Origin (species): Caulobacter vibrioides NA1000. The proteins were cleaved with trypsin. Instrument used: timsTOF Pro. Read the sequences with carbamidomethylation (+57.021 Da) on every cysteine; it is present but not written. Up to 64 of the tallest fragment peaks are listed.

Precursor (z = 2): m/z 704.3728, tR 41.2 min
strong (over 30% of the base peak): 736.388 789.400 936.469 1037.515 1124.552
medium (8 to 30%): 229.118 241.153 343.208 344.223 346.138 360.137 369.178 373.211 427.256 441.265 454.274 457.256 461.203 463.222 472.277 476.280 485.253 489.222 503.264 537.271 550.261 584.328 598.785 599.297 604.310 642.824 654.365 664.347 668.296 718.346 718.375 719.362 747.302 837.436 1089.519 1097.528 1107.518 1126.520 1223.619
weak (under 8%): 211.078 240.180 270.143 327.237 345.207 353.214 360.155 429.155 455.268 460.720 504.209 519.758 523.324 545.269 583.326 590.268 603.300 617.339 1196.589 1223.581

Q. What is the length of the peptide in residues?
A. Its length is 13 residues.

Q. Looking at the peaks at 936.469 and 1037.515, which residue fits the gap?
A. The observed gap, 101.046, agrees with the residue mass of threonine (T), 101.048.

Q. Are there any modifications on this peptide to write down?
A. No.

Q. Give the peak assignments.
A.
y3+ +PAR	343.208
y4+ +N	457.256
y6+ +NF	718.375
y7+ +A	789.400
y8+ +F	936.469
y9+ +T	1037.515
y10+ +S	1124.552
y11+ +V	1223.619
b5+	472.277
y10-NH3+	1107.518
y11-H2O++	603.300
b4-H2O+	353.214
b5-H2O+	454.274

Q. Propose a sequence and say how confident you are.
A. ALVSTFANFNPAR 99%